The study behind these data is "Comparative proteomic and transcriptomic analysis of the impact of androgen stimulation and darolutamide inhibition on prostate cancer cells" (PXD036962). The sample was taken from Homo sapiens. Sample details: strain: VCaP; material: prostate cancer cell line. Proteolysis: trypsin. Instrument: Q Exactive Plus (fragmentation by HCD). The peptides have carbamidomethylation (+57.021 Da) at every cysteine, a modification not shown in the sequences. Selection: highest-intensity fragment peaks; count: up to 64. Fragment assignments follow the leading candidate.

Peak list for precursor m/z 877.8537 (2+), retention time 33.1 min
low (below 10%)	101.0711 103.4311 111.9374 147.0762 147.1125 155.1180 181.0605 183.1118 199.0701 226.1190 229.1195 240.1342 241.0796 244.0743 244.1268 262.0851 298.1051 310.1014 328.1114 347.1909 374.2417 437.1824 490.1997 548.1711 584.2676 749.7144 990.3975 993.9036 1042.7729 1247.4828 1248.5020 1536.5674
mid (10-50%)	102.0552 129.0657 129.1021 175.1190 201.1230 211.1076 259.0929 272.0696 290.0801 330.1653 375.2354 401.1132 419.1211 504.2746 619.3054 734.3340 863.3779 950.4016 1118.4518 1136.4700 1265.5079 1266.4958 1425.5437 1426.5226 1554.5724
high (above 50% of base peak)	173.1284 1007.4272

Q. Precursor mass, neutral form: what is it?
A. 1753.693 Da, the result of (m/z minus 1.00728) times 2.

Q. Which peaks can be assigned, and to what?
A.
102.06  immonium E
173.13  a2
175.12  y1
183.11  b2-18
201.12  b2
211.11  int. VE-18
229.12  int. VE
241.08  int. EE-18
259.09  int. EE
262.09  int. EC-28
272.07  int. EC-18
290.08  int. EC
330.17  b3
375.24  y3
401.11  int. ECE-18
419.12  int. ECE
490.20  b4
504.27  y4
619.31  y5
734.33  y6
863.38  y7
950.40  y8
990.40  y9-17
1007.43  y9
1118.45  y10-18
1136.47  y10
1248.50  y11-17
1265.51  y11
1425.54  y12
1536.57  y13-18
1554.57  y13

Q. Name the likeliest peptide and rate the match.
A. TVECEEGSEDDESLR, probability 0.99

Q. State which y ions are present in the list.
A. y1, y3, y4, y5, y6, y7, y8, y9, y10, y11, y12 and y13.

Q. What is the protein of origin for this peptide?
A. Cleavage and polyadenylation specificity factor subunit 3 (CPSF3, Q9UKF6), residues 652 to 666.

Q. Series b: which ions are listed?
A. b2, b3 and b4.